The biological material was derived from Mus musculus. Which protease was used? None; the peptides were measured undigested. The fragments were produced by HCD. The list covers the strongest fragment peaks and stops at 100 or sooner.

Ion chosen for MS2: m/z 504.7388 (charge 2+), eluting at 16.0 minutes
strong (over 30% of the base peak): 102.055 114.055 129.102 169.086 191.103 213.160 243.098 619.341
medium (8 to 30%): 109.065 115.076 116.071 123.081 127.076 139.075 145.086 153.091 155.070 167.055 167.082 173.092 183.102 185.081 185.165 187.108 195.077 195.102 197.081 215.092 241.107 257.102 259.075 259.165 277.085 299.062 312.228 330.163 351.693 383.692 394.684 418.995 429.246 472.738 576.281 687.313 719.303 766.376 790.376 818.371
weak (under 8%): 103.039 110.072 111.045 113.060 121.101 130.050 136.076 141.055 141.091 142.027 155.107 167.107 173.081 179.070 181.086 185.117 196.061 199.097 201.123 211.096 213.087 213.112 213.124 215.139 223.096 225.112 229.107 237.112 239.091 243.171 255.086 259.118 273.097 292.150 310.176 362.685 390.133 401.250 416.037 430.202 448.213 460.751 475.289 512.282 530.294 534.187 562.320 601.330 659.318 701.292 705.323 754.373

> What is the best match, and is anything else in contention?
(+42.01)-AEM(+15.99)GSKGVTA
Est. probability: 99%

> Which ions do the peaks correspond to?
102.055 immonium E
114.055 b1
173.092 y2-H2O
191.103 y2
243.098 b2
310.176 y7 2+
351.693 y8-CH4SO 2+
383.692 y8 2+
390.133 b3
448.213 y9 2+
472.738 precursor-CH4SO 2+
475.289 y5
534.187 b5
562.320 y6
601.330 y7-H2O
619.341 y7
701.292 b7-H2O
719.303 b7
754.373 b8-CH4SO
766.376 y8
790.376 a8
818.371 b8